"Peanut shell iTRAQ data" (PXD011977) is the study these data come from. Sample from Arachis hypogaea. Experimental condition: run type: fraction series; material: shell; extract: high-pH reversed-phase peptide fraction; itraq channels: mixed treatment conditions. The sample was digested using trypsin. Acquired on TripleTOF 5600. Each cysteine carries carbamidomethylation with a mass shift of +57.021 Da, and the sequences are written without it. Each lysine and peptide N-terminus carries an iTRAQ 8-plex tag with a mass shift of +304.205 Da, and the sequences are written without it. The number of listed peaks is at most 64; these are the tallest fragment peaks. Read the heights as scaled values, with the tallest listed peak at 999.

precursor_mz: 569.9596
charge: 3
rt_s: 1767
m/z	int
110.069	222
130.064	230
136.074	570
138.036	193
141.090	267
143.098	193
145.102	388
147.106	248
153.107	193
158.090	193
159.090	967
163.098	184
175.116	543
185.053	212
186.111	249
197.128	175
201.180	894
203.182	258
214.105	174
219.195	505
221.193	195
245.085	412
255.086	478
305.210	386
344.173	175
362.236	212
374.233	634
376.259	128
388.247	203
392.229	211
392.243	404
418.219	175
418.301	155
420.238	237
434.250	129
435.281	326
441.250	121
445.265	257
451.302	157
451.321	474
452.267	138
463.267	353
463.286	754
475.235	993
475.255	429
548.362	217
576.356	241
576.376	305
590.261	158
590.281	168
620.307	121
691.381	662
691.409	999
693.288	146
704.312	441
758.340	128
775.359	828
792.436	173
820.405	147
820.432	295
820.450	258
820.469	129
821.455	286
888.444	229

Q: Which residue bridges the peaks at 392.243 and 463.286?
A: Gap 71.043: alanine (A), residue mass 71.037.

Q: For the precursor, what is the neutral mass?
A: 1706.857 Da, from (m/z − 1.00728) × 3.

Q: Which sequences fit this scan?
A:
1) SALDELANDGGWR | 99%

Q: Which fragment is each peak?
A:
m/z 158.09: y1-NH3
m/z 159.09: W immonium
m/z 175.12: y1
m/z 305.21: tag ion
m/z 344.17: y2-NH3
m/z 392.24: b1
m/z 418.22: y3
m/z 435.28: a2
m/z 445.27: b2-H2O
m/z 463.29: b2
m/z 475.24: y4
m/z 548.36: a3
m/z 576.36: b3
m/z 590.26: y5
m/z 691.38: b4
m/z 704.31: y6
m/z 775.36: y7
m/z 792.44: a5
m/z 820.43: b5
m/z 888.44: y8

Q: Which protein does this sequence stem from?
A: Protein kinase domain-containing protein (Ahy_A06g030454, A0A445CW92), residues 308 to 320; number of other genes with the same peptide: 1.

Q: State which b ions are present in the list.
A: b1, b2, b3, b4 and b5.

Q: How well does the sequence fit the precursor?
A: m/z (calc) = 569.9583; error = +2.3 ppm.